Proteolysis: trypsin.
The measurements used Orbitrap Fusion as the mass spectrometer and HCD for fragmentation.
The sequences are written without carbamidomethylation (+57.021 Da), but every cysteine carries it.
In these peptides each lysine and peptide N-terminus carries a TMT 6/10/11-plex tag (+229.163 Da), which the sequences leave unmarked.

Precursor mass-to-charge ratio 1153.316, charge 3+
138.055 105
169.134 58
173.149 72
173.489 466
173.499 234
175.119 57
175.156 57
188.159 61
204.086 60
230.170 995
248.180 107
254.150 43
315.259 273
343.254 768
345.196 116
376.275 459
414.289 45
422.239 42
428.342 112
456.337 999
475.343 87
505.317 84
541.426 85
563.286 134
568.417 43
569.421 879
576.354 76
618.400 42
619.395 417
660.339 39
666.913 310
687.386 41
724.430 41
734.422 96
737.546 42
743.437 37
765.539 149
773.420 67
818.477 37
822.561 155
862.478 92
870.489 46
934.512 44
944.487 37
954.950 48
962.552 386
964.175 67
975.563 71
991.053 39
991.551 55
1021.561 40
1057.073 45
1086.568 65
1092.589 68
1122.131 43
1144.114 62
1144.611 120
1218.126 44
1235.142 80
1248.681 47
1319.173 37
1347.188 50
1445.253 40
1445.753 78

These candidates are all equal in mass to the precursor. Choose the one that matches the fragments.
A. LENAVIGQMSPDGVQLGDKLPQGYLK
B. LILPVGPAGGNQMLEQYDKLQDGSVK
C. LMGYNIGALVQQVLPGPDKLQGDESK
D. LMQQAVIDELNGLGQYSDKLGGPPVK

Candidate B, LILPVGPAGGNQMLEQYDKLQDGSVK.

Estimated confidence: 0.99
Explained peaks: 456.337 b2, 230.170 cleaved tag, 569.421 b3, 343.254 b1, 376.275 y1, 619.395 y4, 666.913 y8++, 315.259 a1, 822.561 b6, 765.539 b5, 428.342 a2, 734.422 y5, 862.478 y6, 475.343 y2, 541.426 a3, 1445.753 y23++ isotope, 975.563 y7, 991.551 y13++ isotope, 1347.188 y21++, 934.512 y12++, 254.150 internal PVG, 737.546 a5, 422.239 internal PVGPA, 724.430 y9++, 1445.253 y23++, 991.053 y13++